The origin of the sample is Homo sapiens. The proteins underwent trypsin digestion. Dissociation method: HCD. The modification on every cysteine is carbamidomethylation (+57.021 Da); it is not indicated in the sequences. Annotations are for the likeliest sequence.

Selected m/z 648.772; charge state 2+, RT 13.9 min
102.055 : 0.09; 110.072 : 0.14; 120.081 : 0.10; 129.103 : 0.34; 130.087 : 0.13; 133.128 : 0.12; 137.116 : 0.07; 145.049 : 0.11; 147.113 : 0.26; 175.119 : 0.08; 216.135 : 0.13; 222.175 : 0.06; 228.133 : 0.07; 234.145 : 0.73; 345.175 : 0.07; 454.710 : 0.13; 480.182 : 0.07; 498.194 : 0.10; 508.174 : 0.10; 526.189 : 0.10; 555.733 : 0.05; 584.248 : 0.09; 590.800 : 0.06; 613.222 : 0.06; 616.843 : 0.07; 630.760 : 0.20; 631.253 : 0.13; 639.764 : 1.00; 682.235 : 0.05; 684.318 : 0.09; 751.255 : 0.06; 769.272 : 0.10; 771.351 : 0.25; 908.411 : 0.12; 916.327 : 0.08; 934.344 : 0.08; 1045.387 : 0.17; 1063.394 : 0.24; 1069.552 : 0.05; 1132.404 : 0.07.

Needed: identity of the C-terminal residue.
Residue: lysine (K).

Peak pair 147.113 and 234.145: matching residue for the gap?
Between the peaks lies a gap of 87.032, matching serine (S), for which the residue mass is 87.032.

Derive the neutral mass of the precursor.
Using (m/z − 1.00728) × 2, the mass is 1295.529 Da.

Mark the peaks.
{"147.113": "y1 +K", "234.145": "y2 +S", "684.318": "y6", "771.351": "y7 +S", "908.411": "y8 +H", "454.710": "y8^2", "555.733": "y10^2 +SD", "584.248": "y11^2 +G", "526.189": "b5", "613.222": "b6 +S", "934.344": "b9 +SSF", "1063.394": "b10 +E", "129.103": "y1-H2O", "130.087": "y1-NH3", "216.135": "y2-H2O", "345.175": "y3-H2O", "508.174": "b5-H2O", "682.235": "b7-H2O", "769.272": "b8-H2O", "1045.387": "b10-H2O", "102.055": "a1", "498.194": "a5", "639.764": "p-H2O^2", "110.072": "immonium H", "120.081": "immonium F"}

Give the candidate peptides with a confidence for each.
EGSDHSSSFESK (99%)

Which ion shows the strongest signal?
m/z 639.764 is p-H2O^2: the whole peptide after loss of water.